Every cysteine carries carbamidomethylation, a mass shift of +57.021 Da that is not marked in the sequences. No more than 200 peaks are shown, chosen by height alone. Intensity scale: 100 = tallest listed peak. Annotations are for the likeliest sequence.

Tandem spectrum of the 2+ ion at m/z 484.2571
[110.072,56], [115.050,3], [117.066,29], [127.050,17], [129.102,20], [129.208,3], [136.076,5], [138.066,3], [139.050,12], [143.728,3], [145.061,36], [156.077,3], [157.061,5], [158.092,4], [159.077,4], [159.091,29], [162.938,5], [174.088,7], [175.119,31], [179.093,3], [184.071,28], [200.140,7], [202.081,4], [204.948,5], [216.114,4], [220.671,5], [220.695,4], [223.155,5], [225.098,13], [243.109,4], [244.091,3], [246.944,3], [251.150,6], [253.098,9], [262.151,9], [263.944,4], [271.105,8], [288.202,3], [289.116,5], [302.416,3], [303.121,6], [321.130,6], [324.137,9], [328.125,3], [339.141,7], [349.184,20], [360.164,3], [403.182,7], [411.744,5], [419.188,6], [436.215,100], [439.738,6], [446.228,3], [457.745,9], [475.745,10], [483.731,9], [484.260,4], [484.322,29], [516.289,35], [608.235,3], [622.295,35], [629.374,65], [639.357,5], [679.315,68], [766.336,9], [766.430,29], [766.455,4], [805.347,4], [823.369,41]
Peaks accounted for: 175.119 y(1) +R, 288.202 y(2) +L, 516.289 y(4) +NN, 629.374 y(5) +L, 766.430 y(6) +H, 202.081 b(2) +NS, 339.141 b(3) +H, 158.092 y(1)-NH3, 184.071 b(2)-H2O, 321.130 b(3)-H2O, 174.088 a(2), 475.745 p-NH3^2+, 484.260 p^2+, 110.072 imm. H
First choice: NSHLNNLR (99%)
PTMs: none | Elemental formula: C39H66N16O13 | Theoretical neutral mass: 966.4995 Da | Cleavages seen: 5 of 7

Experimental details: Enzyme: trypsin. The instrument used was Orbitrap Fusion. Note that fragments of known charge are reported as if singly charged.